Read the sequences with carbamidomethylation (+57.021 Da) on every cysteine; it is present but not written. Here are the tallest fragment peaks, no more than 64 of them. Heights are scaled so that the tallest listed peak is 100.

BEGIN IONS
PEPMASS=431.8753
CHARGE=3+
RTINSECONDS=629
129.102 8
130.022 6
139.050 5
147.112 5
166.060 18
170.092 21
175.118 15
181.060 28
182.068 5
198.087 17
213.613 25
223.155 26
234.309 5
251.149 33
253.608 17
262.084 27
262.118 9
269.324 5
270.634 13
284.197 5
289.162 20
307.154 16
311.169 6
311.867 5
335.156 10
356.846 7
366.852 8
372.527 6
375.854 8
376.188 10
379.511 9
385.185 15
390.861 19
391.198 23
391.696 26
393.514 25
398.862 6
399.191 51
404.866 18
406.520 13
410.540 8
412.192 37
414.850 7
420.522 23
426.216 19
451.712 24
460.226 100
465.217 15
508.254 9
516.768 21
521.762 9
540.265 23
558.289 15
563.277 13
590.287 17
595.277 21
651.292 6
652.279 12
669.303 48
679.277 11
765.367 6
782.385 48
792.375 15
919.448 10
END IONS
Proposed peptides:
1. NM(+15.99)IHIENHNR [99%]
Modifications: oxidation on M2; Theoretical neutral mass: 1292.6044 Da; Backbone bonds with an ion: 9 of 9; Organism: Caenorhabditis elegans; Order not fixed by the main ion series: none
Assigned peaks: 460.23 = y7(2+) | 669.30 = y5 | 782.39 = y6 | 251.15 = internal-IH | 262.08 = b2 | 223.16 = internal-IH-28 | 391.70 = y6(2+) | 213.61 = y3(2+) | 451.71 = y7-17(2+) | 540.27 = y4 | 516.77 = y8(2+) | 289.16 = y2 | 426.22 = y3 | 590.29 = y9(2+) | 198.09 = b2-64 | 307.15 = y7(3+) | 558.29 = y9-64(2+) | 175.12 = y1 | 270.63 = y4(2+) | 652.28 = y5-17 | 335.16 = y5(2+) | 919.45 = y7 | 262.12 = y4-17(2+) | 508.25 = y8-17(2+) | 410.54 = precursor-64(3+) | 765.37 = y6-17 | 651.29 = y5-18 | 311.17 = b3-64

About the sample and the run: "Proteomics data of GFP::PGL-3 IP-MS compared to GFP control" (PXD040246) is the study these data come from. Species sampled: Caenorhabditis elegans. Sample details: material: embryos; treatment: heat stress (26 °C); extract: GFP-Trap immunoprecipitation. The enzyme used for digestion was trypsin. Which instrument and fragmentation? Orbitrap Exploris 480 and HCD.